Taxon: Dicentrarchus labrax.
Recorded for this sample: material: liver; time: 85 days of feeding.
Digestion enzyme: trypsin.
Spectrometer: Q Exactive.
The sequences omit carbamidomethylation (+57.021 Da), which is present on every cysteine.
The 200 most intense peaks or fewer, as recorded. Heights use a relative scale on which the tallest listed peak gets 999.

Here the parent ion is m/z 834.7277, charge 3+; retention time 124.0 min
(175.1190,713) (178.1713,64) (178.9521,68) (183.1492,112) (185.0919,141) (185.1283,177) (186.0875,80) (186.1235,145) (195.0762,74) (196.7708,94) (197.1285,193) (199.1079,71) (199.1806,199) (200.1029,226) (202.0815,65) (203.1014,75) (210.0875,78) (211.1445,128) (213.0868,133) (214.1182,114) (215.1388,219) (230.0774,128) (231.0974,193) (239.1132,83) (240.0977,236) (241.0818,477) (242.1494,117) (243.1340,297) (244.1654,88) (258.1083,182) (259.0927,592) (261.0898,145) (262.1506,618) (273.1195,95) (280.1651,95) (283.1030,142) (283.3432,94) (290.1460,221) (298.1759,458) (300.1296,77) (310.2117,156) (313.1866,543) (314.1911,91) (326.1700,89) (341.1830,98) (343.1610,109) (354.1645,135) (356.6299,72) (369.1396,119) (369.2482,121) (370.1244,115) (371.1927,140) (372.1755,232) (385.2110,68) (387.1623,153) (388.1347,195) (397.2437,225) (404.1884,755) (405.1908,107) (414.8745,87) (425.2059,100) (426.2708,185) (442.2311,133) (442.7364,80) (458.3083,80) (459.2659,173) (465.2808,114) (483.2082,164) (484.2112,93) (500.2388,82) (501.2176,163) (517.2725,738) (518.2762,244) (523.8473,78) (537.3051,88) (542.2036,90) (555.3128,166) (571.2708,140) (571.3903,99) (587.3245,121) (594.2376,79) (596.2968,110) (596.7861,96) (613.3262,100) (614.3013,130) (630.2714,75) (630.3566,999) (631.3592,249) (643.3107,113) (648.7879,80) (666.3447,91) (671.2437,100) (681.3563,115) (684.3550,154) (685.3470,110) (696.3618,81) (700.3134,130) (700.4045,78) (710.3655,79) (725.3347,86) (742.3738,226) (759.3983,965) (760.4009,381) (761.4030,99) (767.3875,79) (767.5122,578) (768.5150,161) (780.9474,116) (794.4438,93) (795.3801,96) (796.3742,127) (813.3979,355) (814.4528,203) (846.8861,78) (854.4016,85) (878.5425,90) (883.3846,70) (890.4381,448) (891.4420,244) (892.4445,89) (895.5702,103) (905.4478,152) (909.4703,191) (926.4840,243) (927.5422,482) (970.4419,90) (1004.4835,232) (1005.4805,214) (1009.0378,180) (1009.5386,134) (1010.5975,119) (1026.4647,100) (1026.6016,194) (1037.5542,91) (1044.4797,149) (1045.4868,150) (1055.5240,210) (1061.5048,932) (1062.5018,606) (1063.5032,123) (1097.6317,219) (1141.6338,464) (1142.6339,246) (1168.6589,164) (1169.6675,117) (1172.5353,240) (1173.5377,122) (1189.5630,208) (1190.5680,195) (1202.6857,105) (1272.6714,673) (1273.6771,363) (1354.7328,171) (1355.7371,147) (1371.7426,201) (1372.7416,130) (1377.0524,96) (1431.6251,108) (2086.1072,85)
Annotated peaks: y1 = 175.1190; b2 = 185.1283; int QG = 186.0875; int AQ = 200.1029; int ND-CO = 202.0815; int LE-CO = 215.1388; int ND = 230.0774; int EE-CO = 231.0974; int EQ-H2O = 240.0977; int EE-H2O = 241.0818; int QL = 242.1494; int LE = 243.1340; int EQ = 258.1083; int EE = 259.0927; int ME = 261.0898; y2-NH3 = 273.1195; y2 = 290.1460; int QGN = 300.1296; b3 = 313.1866; b3 iso1 = 314.1911; int LND = 343.1610; int LEE-H2O = 354.1645; int EEE-H2O = 370.1244; int QLE = 371.1927; int LEE = 372.1755; y3-NH3 = 387.1623; int EEE = 388.1347; y3 = 404.1884; y3 iso1 = 405.1908; b4 = 426.2708; int AQLE = 442.2311; int LEEE = 501.2176; y4 = 517.2725; y4 iso1 = 518.2762; b5-H2O = 537.3051; b5 = 555.3128; y5-NH3 = 613.3262; y5 = 630.3566; y5 iso1 = 631.3592; b6-H2O = 666.3447; b6 = 684.3550; y6-NH3 = 742.3738; y6 = 759.3983; y6 iso1 = 760.4009; y6 iso2 = 761.4030; b7-H2O = 795.3801; b7-NH3 = 796.3742; b7 = 813.3979; y7 = 890.4381; y7 iso1 = 891.4420; y7 iso2 = 892.4445; b8 = 926.4840; y8 = 1004.4835; y8 iso1 = 1005.4805; y9-NH3 = 1044.4797; y9-NH3 iso1 = 1045.4868; b9 = 1055.5240; y9 = 1061.5048; y9 iso1 = 1062.5018; y9 iso2 = 1063.5032; y10-NH3 = 1172.5353; y10-NH3 iso1 = 1173.5377; y10 = 1189.5630; y10 iso1 = 1190.5680
Matches: {"IAQLEEELEEEQGNMELLNDR": "confident, 99%"}
Modified residues: none; Calculated mass: 2501.1592 Da; Order not fixed by the main ion series: I1-A2